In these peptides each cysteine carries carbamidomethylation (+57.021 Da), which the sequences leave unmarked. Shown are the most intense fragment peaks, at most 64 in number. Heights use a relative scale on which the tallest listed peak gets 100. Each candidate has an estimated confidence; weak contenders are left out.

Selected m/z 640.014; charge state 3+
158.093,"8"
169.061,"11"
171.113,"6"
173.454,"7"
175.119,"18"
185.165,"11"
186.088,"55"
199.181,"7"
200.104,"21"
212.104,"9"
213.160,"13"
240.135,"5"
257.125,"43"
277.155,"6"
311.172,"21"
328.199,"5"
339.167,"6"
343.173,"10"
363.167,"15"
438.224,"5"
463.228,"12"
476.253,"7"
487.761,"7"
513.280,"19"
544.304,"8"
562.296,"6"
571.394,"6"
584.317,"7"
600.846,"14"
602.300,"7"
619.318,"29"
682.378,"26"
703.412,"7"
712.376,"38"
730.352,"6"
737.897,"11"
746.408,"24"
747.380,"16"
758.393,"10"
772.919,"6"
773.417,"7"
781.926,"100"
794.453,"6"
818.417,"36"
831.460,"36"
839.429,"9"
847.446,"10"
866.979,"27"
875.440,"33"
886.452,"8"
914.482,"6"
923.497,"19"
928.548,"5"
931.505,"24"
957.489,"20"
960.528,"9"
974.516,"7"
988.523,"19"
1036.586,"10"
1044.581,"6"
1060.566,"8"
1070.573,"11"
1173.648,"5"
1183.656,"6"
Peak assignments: none
Candidate: not identified
Measured neutral mass: 1917.020 Da

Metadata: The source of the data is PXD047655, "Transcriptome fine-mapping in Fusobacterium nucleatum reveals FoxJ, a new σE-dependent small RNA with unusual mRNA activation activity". The sample was prepared from Fusobacterium nucleatum subsp. nucleatum ATCC 23726. Recorded for this sample: strain: ATCC 23726; material: cells; genome: NZ_CP028109.1. Digestion was done with trypsin. The mass spectrometer used was Orbitrap Fusion, with HCD as the fragmentation method.